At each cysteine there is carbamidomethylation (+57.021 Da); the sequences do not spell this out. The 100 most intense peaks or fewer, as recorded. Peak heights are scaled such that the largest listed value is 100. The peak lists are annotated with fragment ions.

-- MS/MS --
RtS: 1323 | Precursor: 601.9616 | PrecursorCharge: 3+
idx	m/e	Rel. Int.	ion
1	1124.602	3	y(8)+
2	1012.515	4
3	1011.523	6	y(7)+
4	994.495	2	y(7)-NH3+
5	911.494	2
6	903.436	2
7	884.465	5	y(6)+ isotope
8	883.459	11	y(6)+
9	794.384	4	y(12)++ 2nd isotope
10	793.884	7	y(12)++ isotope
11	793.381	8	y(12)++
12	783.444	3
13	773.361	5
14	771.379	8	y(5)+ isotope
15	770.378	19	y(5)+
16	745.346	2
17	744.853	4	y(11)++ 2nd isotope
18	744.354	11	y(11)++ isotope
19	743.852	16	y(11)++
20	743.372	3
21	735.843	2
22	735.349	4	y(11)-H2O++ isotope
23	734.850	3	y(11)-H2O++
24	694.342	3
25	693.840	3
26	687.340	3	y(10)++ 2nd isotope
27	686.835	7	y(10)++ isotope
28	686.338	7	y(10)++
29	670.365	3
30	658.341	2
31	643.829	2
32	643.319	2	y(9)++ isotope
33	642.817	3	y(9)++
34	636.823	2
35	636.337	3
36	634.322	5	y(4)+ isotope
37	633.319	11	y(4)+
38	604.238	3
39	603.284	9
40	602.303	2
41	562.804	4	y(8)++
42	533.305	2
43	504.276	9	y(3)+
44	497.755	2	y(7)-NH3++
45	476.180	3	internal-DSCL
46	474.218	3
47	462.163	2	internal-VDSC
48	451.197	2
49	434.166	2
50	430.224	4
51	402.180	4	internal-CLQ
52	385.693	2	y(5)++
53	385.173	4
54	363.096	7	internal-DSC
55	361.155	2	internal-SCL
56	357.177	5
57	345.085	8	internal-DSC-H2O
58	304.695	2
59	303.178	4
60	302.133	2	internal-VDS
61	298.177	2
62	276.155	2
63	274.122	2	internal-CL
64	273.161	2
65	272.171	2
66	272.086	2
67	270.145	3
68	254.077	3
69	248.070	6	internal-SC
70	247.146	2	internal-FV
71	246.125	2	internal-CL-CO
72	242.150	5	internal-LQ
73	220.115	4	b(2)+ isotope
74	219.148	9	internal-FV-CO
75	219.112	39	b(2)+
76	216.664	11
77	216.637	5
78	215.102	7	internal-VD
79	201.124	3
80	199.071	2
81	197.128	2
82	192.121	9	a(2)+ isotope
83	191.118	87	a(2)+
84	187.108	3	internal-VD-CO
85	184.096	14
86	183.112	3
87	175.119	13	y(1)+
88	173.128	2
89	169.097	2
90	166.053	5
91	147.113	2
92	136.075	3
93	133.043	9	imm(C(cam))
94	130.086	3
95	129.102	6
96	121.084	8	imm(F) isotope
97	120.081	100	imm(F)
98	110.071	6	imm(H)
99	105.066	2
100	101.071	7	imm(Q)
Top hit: AFVDSCLQLHETK(+100.02)R
Certainty: high, 99%
Runners-up: none
Modifications: succinylation on K13 | Molecular formula: C77H122N22O26S | Theoretical neutral mass: 1802.8621 Da | Precursor mass error: +0.5 ppm | Share of listed intensity explained: 76% | Cleavages seen: 11 of 13 | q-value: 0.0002 | From protein: Long-chain specific acyl-CoA dehydrogenase, mitochondrial (Acadl, P51174) | Residues: 346-359 | Protein's organism: Mus musculus

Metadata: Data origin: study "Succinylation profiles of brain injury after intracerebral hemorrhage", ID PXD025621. The sample was sourced from Mus musculus. The study asks how lysine succinylation of brain proteins changes after intracerebral hemorrhage in mice. Hemorrhage was induced by collagenase injection into the left striatum, with saline-injected sham controls. Brain tissue was taken 3 days later for label-free quantitative succinylproteomics, with three biological replicates per group. Conditions of this sample: strain: C57BL/6; material: brain tissue; treatment: sham (saline injection); time: 3 days after surgery; extract: succinyllysine-enriched peptides. The peptides come from proteins digested with trypsin. Instrument used: Q Exactive HF. Fragmentation used: HCD.